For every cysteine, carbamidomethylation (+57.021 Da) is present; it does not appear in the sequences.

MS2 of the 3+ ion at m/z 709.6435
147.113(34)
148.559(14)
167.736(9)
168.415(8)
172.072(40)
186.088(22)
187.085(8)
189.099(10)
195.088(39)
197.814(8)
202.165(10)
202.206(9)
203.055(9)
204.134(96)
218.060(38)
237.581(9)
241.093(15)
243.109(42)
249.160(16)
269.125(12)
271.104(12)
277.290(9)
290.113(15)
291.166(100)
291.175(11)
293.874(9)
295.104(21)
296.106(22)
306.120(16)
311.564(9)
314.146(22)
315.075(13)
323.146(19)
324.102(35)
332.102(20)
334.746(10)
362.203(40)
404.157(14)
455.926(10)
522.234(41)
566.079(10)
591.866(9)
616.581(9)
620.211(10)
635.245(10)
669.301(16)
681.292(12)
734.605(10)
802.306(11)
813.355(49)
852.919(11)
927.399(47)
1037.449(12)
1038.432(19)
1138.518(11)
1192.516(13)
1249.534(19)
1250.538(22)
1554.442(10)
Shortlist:
- AANGCYIQGHQNGSFCASGK (firm)
Mods: only the fixed ones
Intensity explained: 68%
Cleavages seen: 11 of 19
Precursor neutral mass: 2125.909 Da
Order not shown by the fragments: A1-G4, C5-Q8, H10-Q11, G13-S14
Peak identities:
147.113: y1+
204.134: y2+
291.166: y3+
362.203: y4+
522.234: y5+
669.301: y6+
813.355: y8+
927.399: y9+
1192.516: y11+
1249.534: y12+
314.146: b4+
1037.449: y10-H2O+
1038.432: y10-NH3+
620.211: b6-NH3+
172.072: internal NG
186.088: internal AN
195.088: internal GH
218.060: internal GC
243.109: internal QN
296.106: internal CY-CO
323.146: internal QGH
324.102: internal CY
332.102: internal NGC
1250.538: y12+ M+1

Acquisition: Enzymatic digestion was performed using trypsin. What were the spectra measured on? Q Exactive.